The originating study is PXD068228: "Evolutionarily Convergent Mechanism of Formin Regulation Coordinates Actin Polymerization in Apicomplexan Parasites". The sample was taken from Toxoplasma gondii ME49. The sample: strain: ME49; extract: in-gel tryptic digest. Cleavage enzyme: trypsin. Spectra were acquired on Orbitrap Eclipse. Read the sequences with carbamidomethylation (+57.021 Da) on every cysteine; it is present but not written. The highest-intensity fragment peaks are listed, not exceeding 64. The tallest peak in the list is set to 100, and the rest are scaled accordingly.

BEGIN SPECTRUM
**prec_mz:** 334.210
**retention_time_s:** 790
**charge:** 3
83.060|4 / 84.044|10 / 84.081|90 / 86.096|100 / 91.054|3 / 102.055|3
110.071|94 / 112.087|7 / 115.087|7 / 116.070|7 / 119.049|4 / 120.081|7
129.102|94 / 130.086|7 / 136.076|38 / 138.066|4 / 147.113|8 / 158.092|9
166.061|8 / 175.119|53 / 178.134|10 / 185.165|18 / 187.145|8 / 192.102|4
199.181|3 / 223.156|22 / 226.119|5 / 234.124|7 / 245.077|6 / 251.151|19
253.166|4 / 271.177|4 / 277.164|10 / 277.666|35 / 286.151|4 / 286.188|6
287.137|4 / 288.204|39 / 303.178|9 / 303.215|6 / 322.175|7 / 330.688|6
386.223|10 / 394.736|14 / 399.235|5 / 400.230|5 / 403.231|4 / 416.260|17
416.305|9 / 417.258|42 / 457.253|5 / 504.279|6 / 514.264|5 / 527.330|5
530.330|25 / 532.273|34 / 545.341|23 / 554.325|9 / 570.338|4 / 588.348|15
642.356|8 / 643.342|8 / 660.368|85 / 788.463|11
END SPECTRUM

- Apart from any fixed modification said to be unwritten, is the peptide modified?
  Negative.

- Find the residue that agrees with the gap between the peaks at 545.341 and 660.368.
  The match is aspartate (D): gap 115.027, residue mass 115.027.

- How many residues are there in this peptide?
  Its length is 8 residues.

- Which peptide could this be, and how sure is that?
  LVKDELRK (very strong, 99%)

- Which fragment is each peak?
  imm. E-H2O: 84.04
imm. K-NH3: 84.08
imm. L/I: 86.10
imm. E: 102.06
imm. R-NH3: 112.09
y1-H2O: 129.10
y1-NH3: 130.09
y1: 147.11
a2: 185.17
y2-NH3: 286.19
y2: 303.22
y5-NH3++: 322.18
y5++: 330.69
y6-NH3++: 386.22
y6++: 394.74
int(ELR): 399.24
int(DELR): 514.26
y4-H2O: 527.33
y4: 545.34
y5-H2O: 642.36
y5-NH3: 643.34
y5: 660.37
y6: 788.46

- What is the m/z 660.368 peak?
  m/z 660.368, ion y5, the last 5 residues (DELRK), charge 1+.

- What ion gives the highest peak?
  m/z 86.096, ion imm. L/I, the immonium ion of leucine or isoleucine.

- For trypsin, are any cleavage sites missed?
  2; cleavage was missed after K3 and R7.

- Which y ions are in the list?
  y1, y2, y4, y5 and y6.